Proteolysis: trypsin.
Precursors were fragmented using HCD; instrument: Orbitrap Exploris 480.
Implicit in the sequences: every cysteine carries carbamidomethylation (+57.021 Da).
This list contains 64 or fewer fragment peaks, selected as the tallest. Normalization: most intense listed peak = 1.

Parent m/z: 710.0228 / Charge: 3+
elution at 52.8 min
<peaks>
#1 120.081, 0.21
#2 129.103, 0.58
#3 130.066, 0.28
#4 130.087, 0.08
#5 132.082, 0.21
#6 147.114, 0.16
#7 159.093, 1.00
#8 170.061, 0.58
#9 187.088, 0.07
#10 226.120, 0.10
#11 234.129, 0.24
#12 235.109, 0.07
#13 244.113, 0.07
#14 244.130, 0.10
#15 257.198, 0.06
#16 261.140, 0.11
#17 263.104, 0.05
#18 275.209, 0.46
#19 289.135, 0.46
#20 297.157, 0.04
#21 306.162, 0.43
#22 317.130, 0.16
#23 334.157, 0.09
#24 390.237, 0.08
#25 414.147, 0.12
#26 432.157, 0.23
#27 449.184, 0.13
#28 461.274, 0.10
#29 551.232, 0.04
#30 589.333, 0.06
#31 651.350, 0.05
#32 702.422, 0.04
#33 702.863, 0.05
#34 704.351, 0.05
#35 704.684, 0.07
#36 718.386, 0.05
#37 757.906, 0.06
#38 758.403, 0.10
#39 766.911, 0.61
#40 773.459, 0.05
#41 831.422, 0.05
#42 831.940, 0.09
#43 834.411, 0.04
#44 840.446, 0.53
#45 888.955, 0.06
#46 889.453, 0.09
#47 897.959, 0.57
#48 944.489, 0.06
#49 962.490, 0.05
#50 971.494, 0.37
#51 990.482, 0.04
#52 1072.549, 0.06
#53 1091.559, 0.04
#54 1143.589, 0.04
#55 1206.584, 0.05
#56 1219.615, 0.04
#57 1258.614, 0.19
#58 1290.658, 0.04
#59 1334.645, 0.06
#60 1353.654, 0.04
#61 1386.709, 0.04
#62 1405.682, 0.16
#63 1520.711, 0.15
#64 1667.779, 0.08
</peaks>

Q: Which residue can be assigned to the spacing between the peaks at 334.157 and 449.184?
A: Peak-to-peak difference 115.027; matches aspartate (D), residue mass 115.027.

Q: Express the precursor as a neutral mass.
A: It is 2127.047 Da, since (m/z − 1.00728) × 3 gives that value.

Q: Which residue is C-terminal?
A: Lysine, K.

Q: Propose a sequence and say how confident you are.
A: WFDFPFTREEALQADKK 0.99

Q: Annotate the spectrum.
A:
120.081 F immonium
129.103 y1-H2O+
130.087 y1-NH3+
147.114 y1+
159.093 W immonium
235.109 internal-FD-CO
244.130 internal-DK
257.198 y2-H2O+
263.104 internal-FD
275.209 y2+
306.162 a2+
334.157 b2+
390.237 y3+
449.184 b3+
461.274 y4+
589.333 y5+
702.422 y6+
704.351 parent-NH3+++
704.684 parent-NH3+++ isotope
718.386 y12++
757.906 y13-H2O++
758.403 y13-NH3++
766.911 y13++
773.459 y7+
831.940 y14-NH3++
840.446 y14++
888.955 y15-H2O++
889.453 y15-NH3++
897.959 y15++
962.490 y16-H2O++
971.494 y16++

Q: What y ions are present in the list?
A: y1, y2, y3, y4, y5, y6, y7, y12, y13, y14, y15 and y16.